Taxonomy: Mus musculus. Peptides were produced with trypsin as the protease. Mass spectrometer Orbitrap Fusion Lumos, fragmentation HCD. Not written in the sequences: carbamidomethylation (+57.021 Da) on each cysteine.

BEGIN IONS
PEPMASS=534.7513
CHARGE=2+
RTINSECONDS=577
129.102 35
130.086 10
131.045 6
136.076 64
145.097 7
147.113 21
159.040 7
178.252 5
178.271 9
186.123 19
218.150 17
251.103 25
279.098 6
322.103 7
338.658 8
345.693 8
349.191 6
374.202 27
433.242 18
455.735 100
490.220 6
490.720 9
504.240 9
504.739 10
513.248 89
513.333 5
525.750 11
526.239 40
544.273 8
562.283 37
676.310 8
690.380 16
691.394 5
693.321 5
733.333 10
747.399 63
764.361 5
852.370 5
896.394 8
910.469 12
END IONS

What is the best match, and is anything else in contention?
1. [Carbamyl]-DYGKESQAK (confidence 90%)

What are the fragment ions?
{"147.113": "y1", "218.150": "y2", "433.242": "y4", "562.283": "y5", "690.380": "y6", "345.693": "y6++", "747.399": "y7", "374.202": "y7++", "910.469": "y8", "455.735": "y8++", "159.040": "b1", "322.103": "b2", "129.102": "y1-H2O", "130.086": "y1-NH3", "544.273": "y5-H2O", "131.045": "a1", "525.750": "precursor-H2O++", "526.239": "precursor-NH3++", "186.123": "internal GK", "136.076": "immonium Y"}

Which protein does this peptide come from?
Small ribosomal subunit protein eS12 (Rps12, P63323), residues 113 to 121.

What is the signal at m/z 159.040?
m/z 159.040 = b1; the first residue (D), charge 1+.

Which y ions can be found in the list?
y1, y2, y4, y5, y6, y7 and y8.